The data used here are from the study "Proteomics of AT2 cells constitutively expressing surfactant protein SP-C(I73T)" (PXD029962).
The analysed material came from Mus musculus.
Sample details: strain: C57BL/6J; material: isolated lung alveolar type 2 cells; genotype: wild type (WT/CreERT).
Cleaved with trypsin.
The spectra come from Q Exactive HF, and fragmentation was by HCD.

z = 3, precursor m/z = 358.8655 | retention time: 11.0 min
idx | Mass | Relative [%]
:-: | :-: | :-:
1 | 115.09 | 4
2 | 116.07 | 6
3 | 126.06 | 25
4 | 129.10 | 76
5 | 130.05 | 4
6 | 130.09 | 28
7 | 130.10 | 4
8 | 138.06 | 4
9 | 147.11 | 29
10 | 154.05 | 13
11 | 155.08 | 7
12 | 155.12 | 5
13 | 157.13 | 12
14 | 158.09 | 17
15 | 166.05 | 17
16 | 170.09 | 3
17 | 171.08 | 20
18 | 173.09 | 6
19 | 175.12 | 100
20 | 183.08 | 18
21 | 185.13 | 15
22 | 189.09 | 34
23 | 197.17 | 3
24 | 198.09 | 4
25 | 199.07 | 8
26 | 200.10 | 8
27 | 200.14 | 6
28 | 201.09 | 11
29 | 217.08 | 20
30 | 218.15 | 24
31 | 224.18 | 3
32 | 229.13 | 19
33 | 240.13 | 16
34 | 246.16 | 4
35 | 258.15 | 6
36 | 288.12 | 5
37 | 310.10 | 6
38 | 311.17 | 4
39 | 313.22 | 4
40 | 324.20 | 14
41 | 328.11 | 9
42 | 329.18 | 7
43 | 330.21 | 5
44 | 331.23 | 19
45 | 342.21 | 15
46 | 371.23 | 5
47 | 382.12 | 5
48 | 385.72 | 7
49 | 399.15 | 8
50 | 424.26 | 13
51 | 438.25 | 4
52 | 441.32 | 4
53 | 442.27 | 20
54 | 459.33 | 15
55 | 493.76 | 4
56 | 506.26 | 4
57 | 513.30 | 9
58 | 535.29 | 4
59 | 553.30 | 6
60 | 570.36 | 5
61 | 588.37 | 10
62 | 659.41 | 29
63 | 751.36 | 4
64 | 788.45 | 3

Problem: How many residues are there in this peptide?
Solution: Residue count: 10.

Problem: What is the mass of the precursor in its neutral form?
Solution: 1073.575 Da, calculated as (m/z − 1.00728) × 3.

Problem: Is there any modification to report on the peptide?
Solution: No, there is none to report.

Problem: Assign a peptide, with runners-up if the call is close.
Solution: AQSEAEKLAK (99%)

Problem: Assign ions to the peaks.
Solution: y1-H2O 129.10, y1-NH3 130.09, y1 147.11, b2-NH3 183.08, b2 200.10, y2-H2O 200.14, y2 218.15, int(SEA) 288.12, int(AEK-H2O) 311.17, y3-H2O 313.22, int(AEK) 329.18, y6 2+ 330.21, y3 331.23, int(EKL) 371.23, y7-H2O 2+ 385.72, b4-NH3 399.15, y8 2+ 438.25, y4-H2O 441.32, int(AEKL) 442.27, y4 459.33, y9-NH3 2+ 493.76, y5-H2O 570.36, y5 588.37, y6 659.41, y7 788.45

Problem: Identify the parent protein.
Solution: Moesin (Msn, P26041), residues 382 to 391.

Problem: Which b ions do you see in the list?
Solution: b2.